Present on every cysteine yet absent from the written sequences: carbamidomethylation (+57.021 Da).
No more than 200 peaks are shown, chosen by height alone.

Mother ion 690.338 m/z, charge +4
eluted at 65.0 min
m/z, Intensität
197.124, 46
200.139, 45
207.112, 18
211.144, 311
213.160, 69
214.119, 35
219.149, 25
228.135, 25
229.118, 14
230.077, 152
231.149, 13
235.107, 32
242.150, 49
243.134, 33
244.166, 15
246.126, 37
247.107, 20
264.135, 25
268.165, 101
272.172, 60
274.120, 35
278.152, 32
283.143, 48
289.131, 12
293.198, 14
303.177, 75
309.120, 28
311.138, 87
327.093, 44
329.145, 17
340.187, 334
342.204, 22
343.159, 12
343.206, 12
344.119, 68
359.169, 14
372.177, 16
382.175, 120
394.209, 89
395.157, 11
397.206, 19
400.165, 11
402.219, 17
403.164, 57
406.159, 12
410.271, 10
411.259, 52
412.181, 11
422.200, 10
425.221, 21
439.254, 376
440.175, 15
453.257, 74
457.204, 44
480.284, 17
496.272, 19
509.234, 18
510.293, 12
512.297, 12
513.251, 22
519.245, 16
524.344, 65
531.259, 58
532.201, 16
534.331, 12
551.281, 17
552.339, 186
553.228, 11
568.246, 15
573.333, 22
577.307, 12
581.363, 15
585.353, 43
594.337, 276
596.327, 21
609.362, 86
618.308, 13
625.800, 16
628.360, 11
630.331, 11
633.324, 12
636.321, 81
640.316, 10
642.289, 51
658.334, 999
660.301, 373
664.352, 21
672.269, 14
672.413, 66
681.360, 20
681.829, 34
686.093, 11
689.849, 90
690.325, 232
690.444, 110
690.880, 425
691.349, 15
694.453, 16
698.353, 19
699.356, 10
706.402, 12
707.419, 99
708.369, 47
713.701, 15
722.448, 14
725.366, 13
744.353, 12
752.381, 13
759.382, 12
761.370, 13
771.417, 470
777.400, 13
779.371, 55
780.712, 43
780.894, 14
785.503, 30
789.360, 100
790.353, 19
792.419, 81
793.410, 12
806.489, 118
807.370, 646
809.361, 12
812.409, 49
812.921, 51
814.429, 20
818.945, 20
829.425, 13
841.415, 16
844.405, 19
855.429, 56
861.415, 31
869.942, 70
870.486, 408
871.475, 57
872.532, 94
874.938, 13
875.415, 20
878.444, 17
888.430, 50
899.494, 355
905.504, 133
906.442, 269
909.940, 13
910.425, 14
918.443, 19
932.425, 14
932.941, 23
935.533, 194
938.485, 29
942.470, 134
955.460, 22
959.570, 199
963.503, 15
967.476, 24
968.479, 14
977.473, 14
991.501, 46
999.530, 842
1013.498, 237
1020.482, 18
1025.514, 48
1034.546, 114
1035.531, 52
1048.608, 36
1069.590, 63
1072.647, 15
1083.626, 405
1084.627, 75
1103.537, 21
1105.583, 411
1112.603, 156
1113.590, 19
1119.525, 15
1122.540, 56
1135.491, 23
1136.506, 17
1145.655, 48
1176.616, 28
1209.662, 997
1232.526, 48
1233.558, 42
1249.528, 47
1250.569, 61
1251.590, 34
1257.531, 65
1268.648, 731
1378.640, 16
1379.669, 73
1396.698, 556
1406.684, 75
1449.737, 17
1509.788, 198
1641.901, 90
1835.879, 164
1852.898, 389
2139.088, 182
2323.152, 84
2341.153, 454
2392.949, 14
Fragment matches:
278.152  y2 +MK
425.221  y3 +F
636.321  y5 +PN
792.419  y6 +R
905.504  y7 +I
453.257  y7++
1034.546  y8 +E
1105.583  y9 +A
1268.648  y10 +Y
1396.698  y11 +Q
1509.788  y12 +I
869.942  y14++ +DN
1852.898  y15 +N
618.308  y15+++
289.131  b2 +KC
402.219  b3 +L
531.259  b4 +E
660.301  b5 +E
807.370  b6 +F
906.442  b7 +V
1020.482  b8 +N
681.829  b11++ +DNI
1379.669  y11-NH3
861.415  y14-NH3++
1835.879  y15-NH3
918.443  y15-NH3++
967.476  y16-H2O++
513.251  b4-H2O
642.289  b5-H2O
789.360  b6-H2O
790.353  b6-NH3
888.430  b7-H2O
1232.526  b10-NH3
779.371  a6
878.444  a7
329.145  int VND
343.159  int DNI
344.119  int NDN
359.169  int PNF
372.177  int LEE
403.164  int CLE
406.159  int EEF
457.204  int NDNI
519.245  int LEEF
Rank 1: KCLEEFVNDNIQYAEIRPNFMK (prob. 0.99)
Modified residues: only the fixed ones
Formula: C122H188N32O37S2
Theoretical neutral mass: 2757.3255 Da
Bonds covered: 17 of 21
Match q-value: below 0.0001
Protein: Adenosine deaminase domain-containing protein (SMACR_07113, A0A8S8ZWW9)
Protein's organism: Sordaria macrospora
Residues whose order the peaks leave open: K1-C2, D9-N10, P18-N19, M21-K22

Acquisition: Organism of origin: Sordaria macrospora. Conditions of this sample: strain: R19027 (wild type); genotype: wild type; genome: PRJNA391581; material: mycelium; time: 7 days; medium: BMM liquid medium; method: trypsin digestion, pH 8. Proteolysis: trypsin.